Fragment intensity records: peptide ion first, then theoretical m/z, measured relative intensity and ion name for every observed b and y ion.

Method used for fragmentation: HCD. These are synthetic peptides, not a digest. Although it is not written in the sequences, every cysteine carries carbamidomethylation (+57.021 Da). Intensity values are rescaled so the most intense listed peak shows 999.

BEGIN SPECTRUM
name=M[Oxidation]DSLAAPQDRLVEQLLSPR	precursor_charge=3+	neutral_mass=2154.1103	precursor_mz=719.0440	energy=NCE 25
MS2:
(263.07, 320) b2|(350.10, 170) b3|(359.20, 50) y3|(463.19, 70) b4|(472.29, 60) y4|(534.22, 100) b5|(585.37, 30) y5|(605.26, 80) b6
(605.87, 30) y10^2+|(607.80, 20) b11^2+|(657.33, 20) b12^2+|(713.43, 30) y6|(721.85, 10) b13^2+|(727.41, 10) y12^2+|(775.94, 849) y13^2+|(785.88, 30) b14^2+
(811.45, 639) y14^2+|(842.47, 60) y7|(846.97, 999) y15^2+|(898.96, 10) b16^2+|(903.52, 350) y16^2+|(941.54, 20) y8|(947.03, 380) y17^2+|(1004.54, 110) y18^2+
END SPECTRUM

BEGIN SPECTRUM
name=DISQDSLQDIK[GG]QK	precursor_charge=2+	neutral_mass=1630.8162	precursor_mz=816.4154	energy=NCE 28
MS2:
(147.11, 150) y1|(229.12, 559) b2|(275.17, 250) y2|(316.15, 150) b3|(444.21, 120) b4|(517.31, 829) y3|(559.24, 170) b5|(594.81, 50) y9^2+
(630.39, 320) y4|(646.27, 110) b6|(658.84, 130) y10^2+|(702.36, 759) y11^2+|(745.42, 729) y5|(758.90, 60) y12^2+|(873.48, 849) y6|(887.41, 90) b8
(986.56, 480) y7|(1002.44, 140) b9|(1073.59, 819) y8|(1115.52, 110) b10|(1188.62, 999) y9|(1316.68, 170) y10|(1357.66, 70) b11|(1403.71, 380) y11
END SPECTRUM

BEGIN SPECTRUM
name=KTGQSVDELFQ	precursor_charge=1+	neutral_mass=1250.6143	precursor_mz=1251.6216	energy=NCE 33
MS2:
(147.08, 80) y1|(230.15, 50) b2|(287.17, 30) b3|(294.14, 190) y2|(407.23, 40) y3|(415.23, 170) b4|(502.26, 200) b5|(536.27, 20) y4
(601.33, 490) b6|(716.36, 999) b7|(837.40, 20) y7|(845.40, 579) b8|(958.48, 879) b9|(1022.48, 30) y9|(1105.55, 569) b10
END SPECTRUM

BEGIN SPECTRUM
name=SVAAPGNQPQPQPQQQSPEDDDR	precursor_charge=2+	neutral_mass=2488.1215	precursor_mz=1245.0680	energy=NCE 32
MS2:
(175.12, 190) y1|(187.11, 180) b2|(258.14, 420) b3|(290.15, 280) y2|(329.18, 60) b4|(405.17, 260) y3|(520.20, 100) y4|(597.30, 70) b7
(649.24, 40) y5|(657.78, 70) y11^2+|(725.36, 310) b8|(746.30, 619) y6|(770.34, 100) y13^2+|(833.33, 450) y7|(882.89, 160) y15^2+|(950.47, 100) b10
(961.39, 130) y8|(1080.98, 959) y19^2+|(1089.44, 140) y9|(1116.50, 160) y20^2+|(1175.58, 70) b12|(1314.56, 999) y11|(1539.67, 739) y13|(1764.78, 549) y15
END SPECTRUM

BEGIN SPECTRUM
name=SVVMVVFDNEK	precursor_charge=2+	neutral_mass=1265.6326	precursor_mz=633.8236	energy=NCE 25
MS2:
(147.11, 40) y1|(187.11, 619) b2|(286.18, 579) b3|(390.20, 60) y3|(417.22, 290) b4|(425.72, 30) y7^2+|(491.24, 40) y8^2+|(505.23, 140) y4
(516.29, 210) b5|(540.77, 160) y9^2+|(615.35, 50) b6|(652.29, 500) y5|(751.36, 999) y6|(850.43, 919) y7|(981.47, 919) y8|(1080.54, 609) y9
END SPECTRUM